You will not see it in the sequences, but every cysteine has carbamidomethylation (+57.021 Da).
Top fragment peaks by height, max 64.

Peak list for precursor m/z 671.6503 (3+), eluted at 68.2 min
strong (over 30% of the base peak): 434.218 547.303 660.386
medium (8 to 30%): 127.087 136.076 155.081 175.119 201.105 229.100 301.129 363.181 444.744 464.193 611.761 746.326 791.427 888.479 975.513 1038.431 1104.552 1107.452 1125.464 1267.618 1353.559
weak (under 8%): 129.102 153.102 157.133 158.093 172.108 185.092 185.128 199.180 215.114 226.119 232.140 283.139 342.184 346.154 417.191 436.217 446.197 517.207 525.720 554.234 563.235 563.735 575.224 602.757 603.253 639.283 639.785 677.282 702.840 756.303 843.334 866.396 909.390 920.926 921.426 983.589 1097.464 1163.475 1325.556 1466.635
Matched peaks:
175.119: y1
232.140: y2
363.181: y3
434.218: y4
547.303: y5
660.386: y6
791.427: y7
888.479: y8
444.744: y8^2+
975.513: y9
1104.552: y10
1267.618: y11
702.840: y12^2+
155.081: b2
283.139: b3
746.326: b6
909.390: b7
1038.431: b8
1125.464: b9
563.235: b9^2+
611.761: b10^2+
1353.559: b11
677.282: b11^2+
1466.635: b12
158.093: y1-17
215.114: y2-17
346.154: y3-17
417.191: y4-17
920.926: y15-18^2+
921.426: y15-17^2+
1107.452: b9-18
554.234: b9-18^2+
602.757: b10-18^2+
603.253: b10-17^2+
127.087: a2
1097.464: a9
1325.556: a11
157.133: internal LA-28
185.092: internal SP
185.128: internal LA
201.105: internal PM-28
226.119: internal PQ
229.100: internal PM
301.129: internal YH
342.184: internal PMI
464.193: internal YYH
517.207: internal HYES
136.076: imm(Y)
563.735: b9^2+ isotope
Possible peptides:
#1 GPQYYHYESPMILAMGR (almost certain)
Molecular formula: C91H133N23O25S2; Monoisotopic mass: 2011.9284 Da; Error: +0.3 ppm; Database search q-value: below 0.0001; Neutral mass: 2011.929 Da; Residues whose order the peaks leave open: G1-P2

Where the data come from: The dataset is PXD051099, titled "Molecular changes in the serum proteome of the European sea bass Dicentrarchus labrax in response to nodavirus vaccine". Sample source (organism): Dicentrarchus labrax. The sample: material: blood serum. The peptides result from digestion with trypsin. Acquired on Orbitrap Exploris 480.